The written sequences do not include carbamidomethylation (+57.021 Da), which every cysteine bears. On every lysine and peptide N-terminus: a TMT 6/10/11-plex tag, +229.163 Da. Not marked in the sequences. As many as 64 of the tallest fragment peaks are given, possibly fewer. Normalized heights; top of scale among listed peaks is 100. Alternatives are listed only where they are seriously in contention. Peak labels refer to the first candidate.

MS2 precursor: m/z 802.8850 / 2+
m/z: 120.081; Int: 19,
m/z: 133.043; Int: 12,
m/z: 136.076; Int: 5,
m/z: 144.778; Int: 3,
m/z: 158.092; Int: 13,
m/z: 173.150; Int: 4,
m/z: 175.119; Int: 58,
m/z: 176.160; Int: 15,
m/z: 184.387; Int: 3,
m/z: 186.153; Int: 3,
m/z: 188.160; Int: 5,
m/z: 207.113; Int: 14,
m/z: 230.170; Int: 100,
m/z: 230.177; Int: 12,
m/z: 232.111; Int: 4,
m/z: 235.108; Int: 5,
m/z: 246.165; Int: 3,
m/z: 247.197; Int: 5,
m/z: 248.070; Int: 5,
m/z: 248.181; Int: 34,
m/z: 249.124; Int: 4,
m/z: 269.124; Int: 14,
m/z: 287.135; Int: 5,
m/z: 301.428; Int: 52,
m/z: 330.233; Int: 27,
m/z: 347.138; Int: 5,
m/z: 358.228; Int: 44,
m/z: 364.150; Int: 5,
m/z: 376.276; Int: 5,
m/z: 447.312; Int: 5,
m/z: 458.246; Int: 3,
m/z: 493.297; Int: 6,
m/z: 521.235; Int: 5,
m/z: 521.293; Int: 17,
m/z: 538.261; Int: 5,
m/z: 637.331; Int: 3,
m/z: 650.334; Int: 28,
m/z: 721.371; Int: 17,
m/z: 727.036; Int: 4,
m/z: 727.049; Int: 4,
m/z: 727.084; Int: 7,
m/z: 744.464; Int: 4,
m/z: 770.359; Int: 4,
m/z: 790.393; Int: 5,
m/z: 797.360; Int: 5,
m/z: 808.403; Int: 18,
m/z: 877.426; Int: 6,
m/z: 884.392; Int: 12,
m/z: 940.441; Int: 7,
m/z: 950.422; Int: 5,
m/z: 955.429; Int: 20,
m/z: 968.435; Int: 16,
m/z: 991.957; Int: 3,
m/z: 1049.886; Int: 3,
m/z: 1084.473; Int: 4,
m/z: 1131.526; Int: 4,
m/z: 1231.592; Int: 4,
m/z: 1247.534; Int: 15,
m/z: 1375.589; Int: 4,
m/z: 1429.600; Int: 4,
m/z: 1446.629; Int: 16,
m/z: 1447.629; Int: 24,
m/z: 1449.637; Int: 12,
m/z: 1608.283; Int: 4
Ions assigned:
* 175.119 = y(1)+ +R
* 538.261 = y(4)+ +SFE
* 637.331 = y(5)+ +V
* 797.360 = y(6)+ +C
* 884.392 = y(7)+ +S
* 955.429 = y(8)+ +A
* 1084.473 = y(9)+ +E
* 1247.534 = y(10)+ +Y
* 358.228 = b(1)+ +Q
* 521.293 = b(2)+ +Y
* 650.334 = b(3)+ +E
* 721.371 = b(4)+ +A
* 808.403 = b(5)+ +S
* 968.435 = b(6)+ +C
* 158.092 = y(1)-NH3+
* 287.135 = y(2)-NH3+
* 521.235 = y(4)-NH3+
* 790.393 = b(5)-H2O+
* 950.422 = b(6)-H2O+
* 330.233 = a(1)+
* 493.297 = a(2)+
* 940.441 = a(6)+
* 207.113 = internal SF-CO
* 235.108 = internal SF
* 248.070 = internal SC
* 347.138 = internal SCV
* 364.150 = internal YEA
* 120.081 = imm. F
* 133.043 = imm. C(cam)
* 136.076 = imm. Y
* 230.170 = cleaved tag
Call: QYEASCVSFER
Confidence: 0.99
Theoretical neutral mass: 1603.7503 Da; Error: +3.2 ppm; Explained intensity: 65%; Observed mass: 1603.755 Da; Residues the ladder does not order: S8-E10

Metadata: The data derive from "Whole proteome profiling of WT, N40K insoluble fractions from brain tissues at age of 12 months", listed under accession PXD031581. The sample analysed here came from Mus musculus. Sample details: run type: fraction series; material: hippocampus; time: 12 months of age; extract: RIPA-insoluble fraction (8 M urea, 2% SDS); tmt mix: wild type and N40K transgenic; fraction: 29. The protein sample was treated with trypsin for digestion. Spectra were recorded on Q Exactive HF using HCD fragmentation.